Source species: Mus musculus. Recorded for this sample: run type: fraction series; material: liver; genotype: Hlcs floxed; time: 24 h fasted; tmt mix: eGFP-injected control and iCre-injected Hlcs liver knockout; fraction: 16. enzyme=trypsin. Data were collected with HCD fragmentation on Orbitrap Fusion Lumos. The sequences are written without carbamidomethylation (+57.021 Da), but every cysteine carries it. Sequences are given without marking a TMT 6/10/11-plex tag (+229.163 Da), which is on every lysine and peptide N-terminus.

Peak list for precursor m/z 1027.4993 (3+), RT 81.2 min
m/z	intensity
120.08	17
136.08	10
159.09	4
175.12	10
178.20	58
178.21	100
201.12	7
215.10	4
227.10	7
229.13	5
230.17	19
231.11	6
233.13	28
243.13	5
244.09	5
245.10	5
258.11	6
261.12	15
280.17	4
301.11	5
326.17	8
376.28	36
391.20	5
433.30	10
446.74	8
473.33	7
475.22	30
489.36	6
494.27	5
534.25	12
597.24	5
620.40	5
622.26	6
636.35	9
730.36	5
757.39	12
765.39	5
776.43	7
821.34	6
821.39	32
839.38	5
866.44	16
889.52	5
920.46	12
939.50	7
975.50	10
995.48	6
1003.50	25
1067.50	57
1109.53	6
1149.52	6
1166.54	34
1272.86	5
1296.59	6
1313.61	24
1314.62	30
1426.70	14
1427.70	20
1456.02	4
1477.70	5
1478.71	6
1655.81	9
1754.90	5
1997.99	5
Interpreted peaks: 175.12: y1 +R; 494.27: y4 +TFA; 636.35: y6 +AA; 765.39: y7 +E; 866.44: y8 +T; 995.48: y9 +E; 1109.53: y10 +N; 1166.54: y11 +G; 1313.61: y12 +F; 821.39: b5; 920.46: b6 +V; 1067.50: b7 +M[Oxidation]; 229.13: y2-NH3; 1149.52: y11-NH3; 1296.59: y12-NH3; 1003.50: b7-CH4SO; 1477.70: b11-CH4SO; 301.11: internal-GNE; 391.20: internal-AATF; 475.22: internal-PYVD; 120.08: imm. F; 136.08: imm. Y; 230.17: whole tag; 1314.62: y12 M+1; 1478.71: b11-CH4SO M+1
Proposed peptide: EALM[Dioxidation]DVM[Oxidation]PYVDILFGNETEAATFAR
Match confidence: likely
Precursor neutral mass: 3079.476 Da